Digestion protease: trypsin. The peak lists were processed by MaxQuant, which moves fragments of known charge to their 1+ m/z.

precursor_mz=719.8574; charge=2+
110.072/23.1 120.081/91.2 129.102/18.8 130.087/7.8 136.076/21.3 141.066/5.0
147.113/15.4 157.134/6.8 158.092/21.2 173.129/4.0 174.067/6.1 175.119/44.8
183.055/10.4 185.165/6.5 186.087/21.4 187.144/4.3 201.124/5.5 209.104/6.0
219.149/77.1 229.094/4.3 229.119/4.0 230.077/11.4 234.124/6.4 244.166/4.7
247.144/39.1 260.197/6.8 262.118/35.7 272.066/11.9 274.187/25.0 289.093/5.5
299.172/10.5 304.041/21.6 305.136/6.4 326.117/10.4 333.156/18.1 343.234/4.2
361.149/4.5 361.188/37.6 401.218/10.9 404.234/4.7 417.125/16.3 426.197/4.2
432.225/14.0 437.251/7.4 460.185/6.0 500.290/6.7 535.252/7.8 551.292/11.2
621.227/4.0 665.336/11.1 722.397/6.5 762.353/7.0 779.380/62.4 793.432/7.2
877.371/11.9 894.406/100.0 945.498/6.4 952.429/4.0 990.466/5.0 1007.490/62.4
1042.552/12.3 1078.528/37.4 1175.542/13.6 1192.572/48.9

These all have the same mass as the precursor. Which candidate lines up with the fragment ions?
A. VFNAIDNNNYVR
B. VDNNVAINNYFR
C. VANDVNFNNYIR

Option A.

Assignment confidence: 0.99
Labelled peaks: 120.081 imm. F, 136.076 imm. Y, 158.092 y1-17, 175.119 y1, 186.087 int NA, 201.124 int ID-28, 219.149 a2, 229.094 int NN, 229.119 int ID, 230.077 int DN, 234.124 int FN-28, 247.144 b2, 262.118 int FN, 274.187 y2, 299.172 int NAI, 333.156 int FNA, 361.188 b3, 432.225 b4, 437.251 y3, 551.292 y4, 665.336 y5, 762.353 y6-17, 779.380 y6, 894.406 y7, 990.466 y8-17, 1007.490 y8, 1078.528 y9, 1175.542 y10-17, 1192.572 y10